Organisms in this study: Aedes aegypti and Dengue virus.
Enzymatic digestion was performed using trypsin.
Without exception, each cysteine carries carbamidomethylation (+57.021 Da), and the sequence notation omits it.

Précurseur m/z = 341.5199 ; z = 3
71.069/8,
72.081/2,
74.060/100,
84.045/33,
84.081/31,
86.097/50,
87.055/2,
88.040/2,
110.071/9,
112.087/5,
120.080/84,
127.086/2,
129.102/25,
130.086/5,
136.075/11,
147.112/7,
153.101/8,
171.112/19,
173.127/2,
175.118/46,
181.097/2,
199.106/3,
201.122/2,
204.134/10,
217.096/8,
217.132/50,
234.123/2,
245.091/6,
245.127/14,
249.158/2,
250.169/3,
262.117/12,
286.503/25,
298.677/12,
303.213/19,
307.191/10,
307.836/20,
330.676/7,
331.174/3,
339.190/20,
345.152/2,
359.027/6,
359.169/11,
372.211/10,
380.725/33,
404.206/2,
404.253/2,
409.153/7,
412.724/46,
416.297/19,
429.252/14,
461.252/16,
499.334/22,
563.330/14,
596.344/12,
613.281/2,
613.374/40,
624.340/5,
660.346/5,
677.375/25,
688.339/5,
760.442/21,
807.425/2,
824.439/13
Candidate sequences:
#1 TPFNM[Oxidation]LKR: very high
Mods: oxidation on M5; Calculated mass: 1021.5379 Da; Explained intensity: 77%; Cleavages seen: 7 of 7; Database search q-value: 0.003; Precursor neutral mass: 1021.538 Da; Specificity: one end was not made by the enzyme; Residues whose order the peaks leave open: none
Ions assigned: 74.060: a(1); 84.081: K-NH3 immonium; 86.097: L/I immonium; 87.055: N immonium; 112.087: R-NH3 immonium; 120.080: F immonium; 171.112: a(2); 175.118: y(1); 181.097: b(2)-H2O; 199.106: b(2); 217.132: internal PF-CO; 234.123: internal FN-CO; 245.127: internal PF; 262.117: internal FN; 303.213: y(2); 307.191: y(5)-CH4SO(2+); 307.836: y(7)(3+); 330.676: y(5)-NH3(2+); 339.190: y(5)(2+); 359.169: internal PFN; 380.725: y(6)-CH4SO(2+); 404.206: y(6)-NH3(2+); 409.153: internal FNM[Oxidation]; 412.724: y(6)(2+); 416.297: y(3); 429.252: y(7)-CH4SO(2+); 461.252: y(7)(2+); 499.334: y(4)-CH4SO; 563.330: y(4); 613.374: y(5)-CH4SO; 660.346: y(5)-NH3; 677.375: y(5); 760.442: y(6)-CH4SO; 824.439: y(6)